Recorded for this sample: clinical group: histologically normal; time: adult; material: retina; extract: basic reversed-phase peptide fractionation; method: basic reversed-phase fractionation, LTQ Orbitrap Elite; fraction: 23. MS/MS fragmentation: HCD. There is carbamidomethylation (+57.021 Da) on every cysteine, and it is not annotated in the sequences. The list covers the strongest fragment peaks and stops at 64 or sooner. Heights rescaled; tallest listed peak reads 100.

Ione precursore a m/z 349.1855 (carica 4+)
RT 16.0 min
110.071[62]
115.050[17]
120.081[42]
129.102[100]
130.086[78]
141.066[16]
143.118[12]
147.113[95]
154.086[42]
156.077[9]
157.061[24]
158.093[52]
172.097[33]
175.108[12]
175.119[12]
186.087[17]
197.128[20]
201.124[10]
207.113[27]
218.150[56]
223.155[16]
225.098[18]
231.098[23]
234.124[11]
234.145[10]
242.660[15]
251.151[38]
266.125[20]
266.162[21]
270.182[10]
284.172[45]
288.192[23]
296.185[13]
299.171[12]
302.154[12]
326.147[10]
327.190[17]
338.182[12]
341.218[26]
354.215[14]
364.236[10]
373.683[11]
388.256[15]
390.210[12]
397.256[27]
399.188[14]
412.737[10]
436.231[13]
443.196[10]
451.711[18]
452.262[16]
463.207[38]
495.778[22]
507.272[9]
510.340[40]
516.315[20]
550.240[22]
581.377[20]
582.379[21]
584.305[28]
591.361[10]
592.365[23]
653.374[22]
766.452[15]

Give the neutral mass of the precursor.
A neutral mass of 1392.713 Da follows from (m/z − 1.00728) × 4.

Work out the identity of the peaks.
147.113 y1 | 218.150 y2 | 388.256 y4 | 516.315 y5 | 653.374 y6 | 327.190 y6^2 | 766.452 y7 | 452.262 y8^2 | 495.778 y9^2 | 436.231 y12^3 | 129.102 y1-18 | 130.086 y1-17 | 201.124 y2-17 | 299.171 int. QAV | 326.147 int. TSH | 338.182 int. SHL | 110.071 imm(H)

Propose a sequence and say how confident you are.
SNTTSHLHQAVAK
Estimated probability: 0.99

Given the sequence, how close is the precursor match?
The m/z calculates to 349.1850, so the error is +1.4 ppm.

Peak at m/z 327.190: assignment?
That's y6^2 at m/z 327.190, in other words the last 6 residues (HQAVAK), charge 2+.

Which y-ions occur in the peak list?
y1, y2, y4, y5, y6, y7, y8, y9 and y12.

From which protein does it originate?
Cytochrome b-c1 complex subunit 2, mitochondrial (UQCRC2, P22695), residues 303 to 315.